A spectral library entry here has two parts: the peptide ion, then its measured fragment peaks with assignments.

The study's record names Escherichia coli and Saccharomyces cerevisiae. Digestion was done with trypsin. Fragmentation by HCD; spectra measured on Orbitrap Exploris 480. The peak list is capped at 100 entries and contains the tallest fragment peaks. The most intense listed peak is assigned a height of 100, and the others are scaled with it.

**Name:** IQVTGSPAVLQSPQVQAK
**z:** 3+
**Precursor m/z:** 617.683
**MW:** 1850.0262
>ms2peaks
120.0808 22
129.1026 7 "y1-H2O"
131.1181 24
133.0611 7
136.0756 13
143.1180 9 "internal AV-CO"
147.1128 18 "y1"
159.0929 18
169.0977 11 "internal PA"
171.1134 22 "internal AV"
173.1283 18
175.1189 13
185.1299 8
185.1659 12 "internal VL-CO"
193.0976 8
201.1234 19 "y2-NH3"
209.1027 7
209.1384 8
213.1603 8 "internal VL"
218.1504 10 "y2"
225.1238 23 "b2-NH3"
226.1184 13 "internal PQ"
227.3819 9
227.4053 7
228.1330 9 "internal QV"
229.1189 9
237.1369 7
242.1499 99 "b2"
268.1662 21 "internal PAV"
313.1498 7 "internal QSP"
317.1859 6
325.1878 11 "internal PQV"
327.1845 12 "y6-NH3²⁺"
328.1953 17 "y3-H2O"
329.1826 20 "y3-NH3"
333.1827 8
335.6987 20 "y6²⁺"
341.2213 15 "b3"
342.1866 10
346.2089 22 "y3"
377.7111 14
389.7100 9
412.2204 14 "internal SPQV"
434.2390 11 "y8-H2O²⁺"
442.2628 7 "b4"
445.2773 20 "y4"
453.2467 12 "internal PQVQ"
495.2544 11
509.3085 9 "internal PAVLQ"
513.2635 13
524.2718 8
540.2711 11
568.3080 21 "b6-H2O"
586.3159 23 "b6"
596.3438 8 "internal PAVLQS"
612.3391 8
651.3176 8
654.3538 8
670.3903 93 "y6"
726.4094 8 "a8"
736.3959 20 "b8-H2O"
737.3859 13 "b8-NH3"
740.4133 9
751.3284 8
754.4072 54 "b8"
757.4194 100 "y7"
778.4074 34
779.4215 18
835.4739 15 "b9-H2O"
850.4374 10
853.4772 26 "b9"
864.4256 8
865.4172 9
867.4702 18 "y8-H2O"
868.4595 40 "y8-NH3"
872.4315 11
879.4465 15
885.4805 48 "y8"
950.5035 20
998.5577 31 "y9"
1032.4839 7
1063.5760 7
1064.5873 8
Confidence: confident, 99%

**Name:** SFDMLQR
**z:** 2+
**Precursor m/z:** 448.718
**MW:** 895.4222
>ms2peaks
120.0804 29 "Imm-F"
123.1170 10
129.1026 9
130.0859 4
143.1183 9
162.0915 7
171.1127 9
175.1195 23 "y1"
185.1655 5
185.4126 3
199.1801 4
202.1077 7
207.1126 100 "a2"
226.1557 7
227.3999 3
235.1081 14 "b2"
244.1648 4
254.1483 7
258.5986 4
303.1765 8 "y2"
326.1813 5
350.1369 10 "b3"
416.2632 11 "y3"
431.1869 5
445.5931 4
547.3035 24 "y4"
577.2474 5
662.3278 69 "y5"
705.3422 5
818.4202 7
912.2979 4
Confidence: confident, 99%

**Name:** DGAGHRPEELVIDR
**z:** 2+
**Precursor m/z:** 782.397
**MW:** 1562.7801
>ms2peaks
129.1022 11
148.3811 4
175.1189 54 "y1"
185.1652 6
227.4027 4
238.1167 5
301.1142 5 "b4"
319.5843 4
531.7538 7 "b10²⁺"
532.2527 8 "b10²⁺ 13C"
577.2495 5 "b6-NH3"
581.7767 10
594.2798 9 "b6"
596.7812 15
615.3867 5 "y5"
642.3153 5
678.8300 4
687.8381 15
696.8488 5
716.3681 5 "y13-NH3²⁺"
724.8832 100 "y13²⁺"
751.8893 6
754.3823 5
764.3478 6
765.3458 9
773.3852 10 "precursor-H2O²⁺"
773.8855 36 "precursor-NH3²⁺"
935.9195 5
970.5212 18 "y8"
1161.5620 5 "b11"
1274.6398 6 "b12"
1389.6713 24 "b13"
Confidence: confident, 99%

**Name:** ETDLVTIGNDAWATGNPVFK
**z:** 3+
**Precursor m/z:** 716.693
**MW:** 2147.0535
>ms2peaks
120.0808 62 "Imm-F"
129.1024 38 "y1-H2O"
130.0650 16
136.0758 27
145.0967 13
147.1129 22 "y1"
153.9938 11
157.1331 10
159.0916 100 "Imm-W"
185.0919 10
187.1450 15
195.0770 15
201.1235 16 "internal VT"
227.3897 16
229.1173 12 "internal DL"
233.1652 10
271.7494 10
294.1809 33 "y2"
310.2153 11
328.1149 20 "b3-H2O"
330.1630 11 "internal TDL"
346.1248 21 "b3"
413.2039 19
416.2654 9
431.2259 10
441.1950 23 "b4-H2O"
442.1929 11
459.2079 14 "b4"
490.3023 27 "y4"
501.7541 9 "y9-NH3²⁺"
558.2821 13 "b5"
641.3131 11 "b6-H2O"
661.3661 25 "y6"
718.3574 11
762.4122 48 "y7"
764.4285 11
833.4447 54 "y8"
834.4602 30
1019.5446 25
1060.4148 21
1173.4860 17
Confidence: confident, 99%

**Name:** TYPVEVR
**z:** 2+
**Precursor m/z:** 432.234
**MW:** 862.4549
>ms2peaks
120.0801 5
129.1024 10
130.0876 5
136.0761 14 "Imm-Y"
147.1131 10
155.0816 9
157.1340 14
158.0927 4 "y1-NH3"
169.1337 15 "internal PV-CO"
175.1195 13 "y1"
185.1291 9
197.1289 12 "internal PV"
227.4004 4
237.1230 100 "a2"
244.1663 13
248.7287 4
265.1198 6 "b2"
274.1867 19 "y2"
278.1544 8
300.1786 48 "y5²⁺"
335.1756 7
390.2091 7
403.2301 17 "y3"
502.2992 16 "y4"
504.2846 6
544.2803 5
599.3505 98 "y5"
677.3668 11
748.4019 4
Confidence: confident, 99%

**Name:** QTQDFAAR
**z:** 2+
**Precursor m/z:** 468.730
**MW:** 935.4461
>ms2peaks
130.0861 100
140.0713 22
145.0974 20
157.0976 44
173.1278 24
175.1077 76
175.7744 17
184.1084 35
185.0920 68
203.1027 30
212.1040 23 "b2-H2O"
217.0830 22
221.9578 18
246.1569 25 "y2"
278.7982 20
292.6546 16
317.1903 25 "y3"
330.1677 24
397.6694 17
417.1958 36
437.1788 20
450.7189 22
459.7247 23 "precursor-H2O²⁺"
464.2610 60 "y4"
532.2227 19
579.2870 67 "y5"
661.2659 38
690.3239 22 "y6-NH3"
707.3475 35 "y6"
732.3024 46
858.0876 20
Confidence: confident, 99%